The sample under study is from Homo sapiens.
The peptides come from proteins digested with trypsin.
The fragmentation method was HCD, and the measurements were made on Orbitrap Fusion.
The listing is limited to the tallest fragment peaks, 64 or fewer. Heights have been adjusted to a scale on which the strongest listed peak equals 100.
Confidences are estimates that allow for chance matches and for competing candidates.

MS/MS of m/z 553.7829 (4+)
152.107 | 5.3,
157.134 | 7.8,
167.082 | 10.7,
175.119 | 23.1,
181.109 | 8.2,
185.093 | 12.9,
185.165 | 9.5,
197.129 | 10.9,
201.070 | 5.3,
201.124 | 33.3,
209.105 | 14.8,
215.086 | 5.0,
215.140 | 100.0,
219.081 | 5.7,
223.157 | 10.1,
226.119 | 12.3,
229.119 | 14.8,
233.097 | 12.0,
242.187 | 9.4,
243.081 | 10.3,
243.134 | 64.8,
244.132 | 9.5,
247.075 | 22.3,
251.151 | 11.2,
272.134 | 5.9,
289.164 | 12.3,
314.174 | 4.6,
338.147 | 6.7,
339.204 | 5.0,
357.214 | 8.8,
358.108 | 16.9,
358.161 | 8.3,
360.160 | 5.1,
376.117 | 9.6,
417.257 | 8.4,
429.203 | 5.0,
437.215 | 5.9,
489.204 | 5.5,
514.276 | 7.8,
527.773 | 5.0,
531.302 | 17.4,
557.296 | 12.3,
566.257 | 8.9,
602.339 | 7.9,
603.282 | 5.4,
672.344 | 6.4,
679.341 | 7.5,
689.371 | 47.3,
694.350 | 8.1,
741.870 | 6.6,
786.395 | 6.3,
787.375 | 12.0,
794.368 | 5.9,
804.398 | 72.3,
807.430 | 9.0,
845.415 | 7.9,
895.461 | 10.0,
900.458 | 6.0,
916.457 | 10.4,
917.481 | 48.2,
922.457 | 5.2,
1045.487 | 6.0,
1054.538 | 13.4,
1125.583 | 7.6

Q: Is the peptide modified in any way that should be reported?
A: Nope.

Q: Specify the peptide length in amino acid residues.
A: Length: 19 residues.

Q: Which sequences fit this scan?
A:
1. LEMDLKDLEAHIDSANKNR [99%]

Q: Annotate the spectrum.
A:
y1 +R 175.12
y2 +N 289.16
y3 +K 417.26
y4 +N 531.30
y5 +A 602.34
y6 +S 689.37
y7 +D 804.40
y8 +I 917.48
y9 +H 1054.54
y9++ 527.77
y10 +A 1125.58
y13++ +DLE 741.87
b2 +LE 243.13
b4 +MD 489.20
b7 +LKD 845.42
y2-NH3 272.13
y4-NH3 514.28
y6-NH3 672.34
y7-H2O 786.40
y7-NH3 787.38
y8-NH3 900.46
a2 215.14
internal AH-CO 181.11
internal DL-CO 201.12
internal AH 209.11
internal MD-CO 219.08
internal HI-CO 223.16
internal DL 229.12
internal LK 242.19
internal KD 244.13
internal MD 247.08
internal HI 251.15
internal LEA 314.17
internal EAH 338.15
internal DLK 357.21
internal EMD-H2O 358.11
internal DLE 358.16
internal MDL 360.16
internal EMD 376.12
internal AHID 437.22

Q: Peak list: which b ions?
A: b2, b4 and b7.

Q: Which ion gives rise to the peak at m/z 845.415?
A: For m/z 845.415, the assignment is b7: the first 7 residues (LEMDLKD), charge 1+.